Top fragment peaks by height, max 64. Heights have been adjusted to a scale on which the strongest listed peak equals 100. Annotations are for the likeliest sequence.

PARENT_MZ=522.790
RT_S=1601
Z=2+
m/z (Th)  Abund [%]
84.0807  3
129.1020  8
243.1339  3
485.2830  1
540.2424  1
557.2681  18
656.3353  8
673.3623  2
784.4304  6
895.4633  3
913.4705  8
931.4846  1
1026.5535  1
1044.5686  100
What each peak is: 84.0807 = imm K-NH3, 243.1339 = y2-H2O, 540.2424 = b5-NH3, 557.2681 = b5, 656.3353 = b6, 784.4304 = b7, 895.4633 = b8-H2O, 913.4705 = b8, 1044.5686 = prec
Possible identities: {"RTPSDVKEL": "99%"}
PTMs: none
Elemental formula: C44H77N13O16
Explained intensity: 91%
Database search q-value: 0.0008
Measured neutral mass: 1043.565 Da
Order taken from the database: R1-D5

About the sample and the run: Sample source (organism): Homo sapiens. The sample: run type: fraction series; strain: SK-N-MC expressing HLA-A*02:01; material: cells; health: Ewing sarcoma; treatment: untreated; extract: HLA class I peptides (bb7.2 immunoprecipitation); fraction: 2. Enzyme: none (no digestion step). The experiment used Orbitrap Fusion as its mass spectrometer.